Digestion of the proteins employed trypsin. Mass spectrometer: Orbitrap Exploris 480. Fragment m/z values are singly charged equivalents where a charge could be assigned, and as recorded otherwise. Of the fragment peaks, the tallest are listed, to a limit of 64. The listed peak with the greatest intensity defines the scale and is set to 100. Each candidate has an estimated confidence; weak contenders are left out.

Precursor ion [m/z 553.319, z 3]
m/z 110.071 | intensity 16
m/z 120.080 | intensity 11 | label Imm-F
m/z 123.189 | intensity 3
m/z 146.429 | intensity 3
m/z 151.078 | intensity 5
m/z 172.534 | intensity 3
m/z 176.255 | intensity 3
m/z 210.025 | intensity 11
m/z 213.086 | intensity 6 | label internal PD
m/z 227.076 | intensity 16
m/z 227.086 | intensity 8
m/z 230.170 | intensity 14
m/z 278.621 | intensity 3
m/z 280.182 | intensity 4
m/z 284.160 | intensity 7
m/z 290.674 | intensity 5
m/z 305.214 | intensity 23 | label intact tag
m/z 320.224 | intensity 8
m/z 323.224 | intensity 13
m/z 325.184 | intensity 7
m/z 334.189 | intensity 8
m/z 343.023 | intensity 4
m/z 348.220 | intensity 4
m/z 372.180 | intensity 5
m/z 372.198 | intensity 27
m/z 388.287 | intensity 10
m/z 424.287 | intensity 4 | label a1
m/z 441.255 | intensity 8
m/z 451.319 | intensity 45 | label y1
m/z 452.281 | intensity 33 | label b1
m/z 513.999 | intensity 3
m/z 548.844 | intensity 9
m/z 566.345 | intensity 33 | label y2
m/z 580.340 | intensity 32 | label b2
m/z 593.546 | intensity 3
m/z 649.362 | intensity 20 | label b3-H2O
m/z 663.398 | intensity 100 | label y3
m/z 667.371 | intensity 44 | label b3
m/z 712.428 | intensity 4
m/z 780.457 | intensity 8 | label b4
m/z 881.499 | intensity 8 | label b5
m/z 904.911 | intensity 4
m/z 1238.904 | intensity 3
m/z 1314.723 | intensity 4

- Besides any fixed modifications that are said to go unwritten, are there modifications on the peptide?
  Yes, a TMTpro tag on the N-terminus and a TMTpro tag on K9.

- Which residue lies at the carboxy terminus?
  Lysine (K).

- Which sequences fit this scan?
  [TMTpro]-FQSITNPDK[TMTpro] [99%]

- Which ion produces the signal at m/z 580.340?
  m/z 580.340 corresponds to b2, i.e. the first 2 residues (FQ), charge 1+.

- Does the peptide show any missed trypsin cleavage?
  Zero.